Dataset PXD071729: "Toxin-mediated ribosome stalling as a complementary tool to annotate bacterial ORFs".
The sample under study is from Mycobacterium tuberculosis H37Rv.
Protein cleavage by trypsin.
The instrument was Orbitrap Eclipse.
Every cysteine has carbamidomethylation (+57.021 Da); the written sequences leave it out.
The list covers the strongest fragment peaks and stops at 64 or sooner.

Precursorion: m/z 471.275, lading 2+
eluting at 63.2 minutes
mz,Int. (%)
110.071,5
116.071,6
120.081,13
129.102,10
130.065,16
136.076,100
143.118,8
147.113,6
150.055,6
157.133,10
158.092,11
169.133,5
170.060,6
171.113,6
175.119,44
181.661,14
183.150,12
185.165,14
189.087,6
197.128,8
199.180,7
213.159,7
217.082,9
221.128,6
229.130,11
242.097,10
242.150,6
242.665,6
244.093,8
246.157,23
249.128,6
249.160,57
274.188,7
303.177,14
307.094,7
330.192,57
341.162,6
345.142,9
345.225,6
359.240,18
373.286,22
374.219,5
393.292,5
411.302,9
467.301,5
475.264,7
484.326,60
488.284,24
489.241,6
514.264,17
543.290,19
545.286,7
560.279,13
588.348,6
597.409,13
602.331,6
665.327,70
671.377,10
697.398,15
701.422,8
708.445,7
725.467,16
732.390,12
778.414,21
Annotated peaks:
- 175.119: y1
- 274.188: y2
- 484.326: y4
- 242.665: y4^2
- 597.409: y5
- 725.467: y6
- 217.082: b2
- 345.142: b3
- 158.092: y1-NH3
- 467.301: y4-NH3
- 708.445: y6-NH3
- 189.087: a2
Peptide call: TDQLPLVR
Estimated confidence: firm
Modifications: none
Elemental formula: C41H72N12O13
Calculated monoisotopic mass: 940.5342 Da
Matched intensity: 20%
Cleavages seen: 5 of 7
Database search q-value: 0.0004
Species: Mycobacterium tuberculosis
Stretches of unproven order: T1-D2, P5-L6